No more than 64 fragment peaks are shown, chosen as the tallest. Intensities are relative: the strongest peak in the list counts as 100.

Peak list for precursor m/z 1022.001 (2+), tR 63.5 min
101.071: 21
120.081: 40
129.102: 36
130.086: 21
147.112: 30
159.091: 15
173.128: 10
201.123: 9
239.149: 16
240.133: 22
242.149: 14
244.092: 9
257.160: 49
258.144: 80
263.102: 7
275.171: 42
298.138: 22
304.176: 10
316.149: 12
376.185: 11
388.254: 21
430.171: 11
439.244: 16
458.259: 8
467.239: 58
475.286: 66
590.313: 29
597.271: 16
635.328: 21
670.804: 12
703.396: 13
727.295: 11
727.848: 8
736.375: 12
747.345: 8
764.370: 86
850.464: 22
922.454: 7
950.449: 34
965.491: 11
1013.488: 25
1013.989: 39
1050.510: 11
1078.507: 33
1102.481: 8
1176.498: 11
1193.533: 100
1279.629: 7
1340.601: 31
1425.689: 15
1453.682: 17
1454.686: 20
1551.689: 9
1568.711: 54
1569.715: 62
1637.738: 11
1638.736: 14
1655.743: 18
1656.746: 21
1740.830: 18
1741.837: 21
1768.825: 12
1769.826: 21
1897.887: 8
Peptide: RFYPAEWQDFLDSLQK [very strong]
Mods: none
Calculated mass: 2041.9898 Da
Explained intensity: 95%
Source protein: Nucleolar protein 16 (NOP16, Q9Y3C1)
Measured neutral mass: 2041.987 Da
Matched peaks:
101.071: 21 (imm Q)
120.081: 40 (imm F)
129.102: 36 (y1-H2O)
130.086: 21 (y1-NH3)
147.112: 30 (y1)
159.091: 15 (imm W)
173.128: 10 (internal SL-CO)
201.123: 9 (internal SL)
239.149: 16 (unknown)
240.133: 22 (unknown)
242.149: 14 (internal LQ)
244.092: 9 (internal QD)
257.160: 49 (y2-H2O)
258.144: 80 (y2-NH3)
263.102: 7 (internal DF)
275.171: 42 (y2)
298.138: 22 (internal PAE)
304.176: 10 (b2)
316.149: 12 (internal LDS)
376.185: 11 (internal DFL)
388.254: 21 (y3)
430.171: 11 (internal WQD)
439.244: 16 (a3)
458.259: 8 (y4-NH3)
467.239: 58 (b3)
475.286: 66 (y4)
590.313: 29 (y5)
597.271: 16 (b9++)
635.328: 21 (b5)
670.804: 12 (b10++)
703.396: 13 (y6)
727.295: 11 (unknown)
727.848: 8 (unknown)
736.375: 12 (a6)
747.345: 8 (b6-NH3)
764.370: 86 (b6)
850.464: 22 (y7)
922.454: 7 (a7)
950.449: 34 (b7)
965.491: 11 (y8)
1013.488: 25 (prec-NH3++)
1013.989: 39 (prec-NH3++ 13C)
1050.510: 11 (a8)
1078.507: 33 (b8)
1102.481: 8 (unknown)
1176.498: 11 (b9-NH3)
1193.533: 100 (b9)
1279.629: 7 (y10)
1340.601: 31 (b10)
1425.689: 15 (a11)
1453.682: 17 (b11)
1454.686: 20 (b11 13C)
1551.689: 9 (b12-NH3)
1568.711: 54 (b12)
1569.715: 62 (b12 13C)
1637.738: 11 (b13-H2O)
1638.736: 14 (b13-H2O 13C)
1655.743: 18 (b13)
1656.746: 21 (b13 13C)
1740.830: 18 (a14)
1741.837: 21 (a14 13C)
1768.825: 12 (b14)
1769.826: 21 (b14 13C)
1897.887: 8 (unknown)

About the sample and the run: The sample under study is from Homo sapiens. Conditions of this sample: strain: HEK293; material: cells; extract: total proteome; method: SILAC labelling; fraction: 05. Proteins were digested with trypsin. MS2 fragmentation method: HCD.